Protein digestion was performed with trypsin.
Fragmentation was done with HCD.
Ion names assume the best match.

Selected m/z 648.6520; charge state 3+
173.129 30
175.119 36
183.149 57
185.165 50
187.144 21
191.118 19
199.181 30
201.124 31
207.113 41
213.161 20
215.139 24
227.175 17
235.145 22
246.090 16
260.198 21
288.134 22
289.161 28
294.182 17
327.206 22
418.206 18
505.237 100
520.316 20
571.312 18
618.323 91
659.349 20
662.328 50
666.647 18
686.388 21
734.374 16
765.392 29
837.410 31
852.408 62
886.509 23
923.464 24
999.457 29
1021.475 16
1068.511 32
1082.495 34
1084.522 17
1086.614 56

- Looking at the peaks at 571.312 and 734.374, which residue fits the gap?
  The gap comes to 163.062. The residue that fits is tyrosine (Y), residue mass 163.063.

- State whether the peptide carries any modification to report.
  Negative.

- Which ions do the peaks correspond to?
  175.119 -> y1, 289.161 -> y2, 418.206 -> y3, 505.237 -> y4, 618.323 -> y5, 765.392 -> y6, 923.464 -> y8, 571.312 -> b5, 734.374 -> b6

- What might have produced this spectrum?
  DKVDLYEGTASFLSENR - very high, 99%

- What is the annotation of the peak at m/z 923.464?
  m/z 923.464 is due to y8, that is, the last 8 residues (ASFLSENR), charge 1+.

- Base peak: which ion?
  The identity of the m/z 505.237 peak is y4: the last 4 residues (SENR), charge 1+.

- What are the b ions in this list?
  b5 and b6.